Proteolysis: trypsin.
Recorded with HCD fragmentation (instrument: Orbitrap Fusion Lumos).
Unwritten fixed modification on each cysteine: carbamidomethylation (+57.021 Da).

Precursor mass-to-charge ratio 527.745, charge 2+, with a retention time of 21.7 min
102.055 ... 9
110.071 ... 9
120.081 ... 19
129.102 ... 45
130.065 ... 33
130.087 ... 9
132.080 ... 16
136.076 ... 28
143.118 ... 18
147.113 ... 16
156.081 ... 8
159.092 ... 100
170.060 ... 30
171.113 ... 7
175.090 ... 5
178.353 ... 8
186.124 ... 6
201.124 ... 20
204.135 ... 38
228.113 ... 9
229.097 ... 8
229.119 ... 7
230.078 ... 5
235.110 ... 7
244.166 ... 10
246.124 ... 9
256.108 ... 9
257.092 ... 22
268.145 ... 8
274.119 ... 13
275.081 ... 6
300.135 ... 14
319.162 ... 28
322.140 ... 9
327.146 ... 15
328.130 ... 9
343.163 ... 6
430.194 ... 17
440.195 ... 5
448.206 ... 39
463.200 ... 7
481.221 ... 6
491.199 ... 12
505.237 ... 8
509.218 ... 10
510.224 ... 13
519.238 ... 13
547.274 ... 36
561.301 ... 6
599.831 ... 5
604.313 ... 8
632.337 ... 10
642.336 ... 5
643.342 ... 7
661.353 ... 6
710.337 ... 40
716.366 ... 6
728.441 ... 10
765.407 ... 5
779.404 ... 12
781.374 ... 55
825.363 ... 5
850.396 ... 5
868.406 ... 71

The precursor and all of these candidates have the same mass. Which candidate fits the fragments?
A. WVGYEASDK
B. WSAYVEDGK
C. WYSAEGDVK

B, WSAYVEDGK. b and y ions matched: 2 for A, 9 for B and 3 for C.

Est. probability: 0.99
Ion assignments: 102.055 immonium E; 129.102 y(1)-H2O; 130.087 y(1)-NH3; 136.076 immonium Y; 147.113 y(1); 159.092 immonium W; 186.124 y(2)-H2O; 201.124 internal VE-CO; 204.135 y(2); 229.119 internal VE; 235.110 internal AY; 246.124 a(2); 256.108 b(2)-H2O; 274.119 b(2); 319.162 y(3); 322.140 internal SAY; 327.146 b(3)-H2O; 430.194 y(4)-H2O; 448.206 y(4); 519.238 parent-NH3 2+; 547.274 y(5); 710.337 y(6); 781.374 y(7); 850.396 y(8)-H2O; 868.406 y(8)